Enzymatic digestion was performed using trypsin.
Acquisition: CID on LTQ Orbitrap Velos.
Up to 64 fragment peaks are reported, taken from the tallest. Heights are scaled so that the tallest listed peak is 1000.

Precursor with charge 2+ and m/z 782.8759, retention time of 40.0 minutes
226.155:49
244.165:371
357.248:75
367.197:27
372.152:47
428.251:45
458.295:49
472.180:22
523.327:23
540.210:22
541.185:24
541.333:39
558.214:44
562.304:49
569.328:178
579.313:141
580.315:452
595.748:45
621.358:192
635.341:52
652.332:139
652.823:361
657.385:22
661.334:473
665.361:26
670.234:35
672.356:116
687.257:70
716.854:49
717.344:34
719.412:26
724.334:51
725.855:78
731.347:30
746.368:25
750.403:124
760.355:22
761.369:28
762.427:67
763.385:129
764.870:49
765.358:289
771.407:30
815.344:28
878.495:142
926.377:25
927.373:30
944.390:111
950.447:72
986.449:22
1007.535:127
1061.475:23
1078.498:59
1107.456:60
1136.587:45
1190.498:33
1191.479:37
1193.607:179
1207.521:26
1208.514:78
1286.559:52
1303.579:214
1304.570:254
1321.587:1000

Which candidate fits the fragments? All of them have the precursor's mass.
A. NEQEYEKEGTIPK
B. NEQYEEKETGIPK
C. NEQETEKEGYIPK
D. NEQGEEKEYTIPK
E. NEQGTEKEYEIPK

Choice D (NEQGEEKEYTIPK).

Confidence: 0.99
Peak assignments: 244.165 -> y2, 357.248 -> y3, 458.295 -> y4, 621.358 -> y5, 750.403 -> y6, 878.495 -> y7, 1007.535 -> y8, 1136.587 -> y9, 1193.607 -> y10, 661.334 -> y11(2+), 725.855 -> y12(2+), 372.152 -> b3, 558.214 -> b5, 687.257 -> b6, 815.344 -> b7, 944.390 -> b8, 1107.456 -> b9, 1208.514 -> b10, 1321.587 -> b11, 226.155 -> y2-H2O, 367.197 -> y6-NH3(2+), 652.332 -> y11-H2O(2+), 652.823 -> y11-NH3(2+), 716.854 -> y12-H2O(2+), 717.344 -> y12-NH3(2+), 540.210 -> b5-H2O, 541.185 -> b5-NH3, 670.234 -> b6-NH3, 926.377 -> b8-H2O, 927.373 -> b8-NH3, 1190.498 -> b10-H2O, 1191.479 -> b10-NH3, 595.748 -> b10-H2O(2+), 1303.579 -> b11-H2O, 1304.570 -> b11-NH3